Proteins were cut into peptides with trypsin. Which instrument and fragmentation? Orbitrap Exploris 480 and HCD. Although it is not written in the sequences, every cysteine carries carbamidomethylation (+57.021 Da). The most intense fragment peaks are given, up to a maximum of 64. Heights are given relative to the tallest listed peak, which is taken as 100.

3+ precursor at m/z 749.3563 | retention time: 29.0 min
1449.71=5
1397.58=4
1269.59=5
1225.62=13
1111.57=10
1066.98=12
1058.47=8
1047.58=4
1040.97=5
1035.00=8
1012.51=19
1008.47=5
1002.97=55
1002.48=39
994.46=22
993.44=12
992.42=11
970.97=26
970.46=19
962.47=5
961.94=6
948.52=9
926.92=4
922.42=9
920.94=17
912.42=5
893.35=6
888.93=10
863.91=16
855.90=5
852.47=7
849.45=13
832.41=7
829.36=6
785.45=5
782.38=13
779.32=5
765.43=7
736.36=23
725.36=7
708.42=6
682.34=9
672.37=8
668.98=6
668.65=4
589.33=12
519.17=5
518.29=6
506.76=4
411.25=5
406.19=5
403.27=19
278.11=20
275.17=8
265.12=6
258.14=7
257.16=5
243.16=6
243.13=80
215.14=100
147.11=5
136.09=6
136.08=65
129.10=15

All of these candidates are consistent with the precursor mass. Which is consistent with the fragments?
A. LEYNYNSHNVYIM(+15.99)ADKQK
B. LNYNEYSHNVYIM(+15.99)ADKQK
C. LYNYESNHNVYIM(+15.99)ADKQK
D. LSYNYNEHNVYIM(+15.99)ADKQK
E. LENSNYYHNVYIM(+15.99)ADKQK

LEYNYNSHNVYIM(+15.99)ADKQK, labeled A. Looking at matched b and y ions, we get 21 for A, 15 for B, 14 for C, 13 for D and 15 for E.

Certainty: 0.99
Fragment annotation:
- 147.11: y1
- 275.17: y2
- 403.27: y3
- 518.29: y4
- 589.33: y5
- 736.36: y6
- 849.45: y7
- 1012.51: y8
- 506.76: y8^2+
- 1111.57: y9
- 1225.62: y10
- 1449.71: y12
- 725.36: y12^2+
- 782.38: y13^2+
- 863.91: y14^2+
- 920.94: y15^2+
- 1002.48: y16^2+
- 668.65: y16^3+
- 1066.98: y17^2+
- 243.13: b2
- 406.19: b3
- 829.36: b13^2+
- 129.10: y1-H2O
- 257.16: y2-H2O
- 258.14: y2-NH3
- 672.37: y6-CH4SO
- 832.41: y7-NH3
- 1047.58: y9-CH4SO
- 888.93: y15-CH4SO^2+
- 912.42: y15-NH3^2+
- 1058.47: y17-NH3^2+
- 779.32: b6-H2O
- 855.90: b14-H2O^2+
- 215.14: a2
- 278.11: internal YN
- 136.08: immonium Y
- 668.98: y16^3+ 13C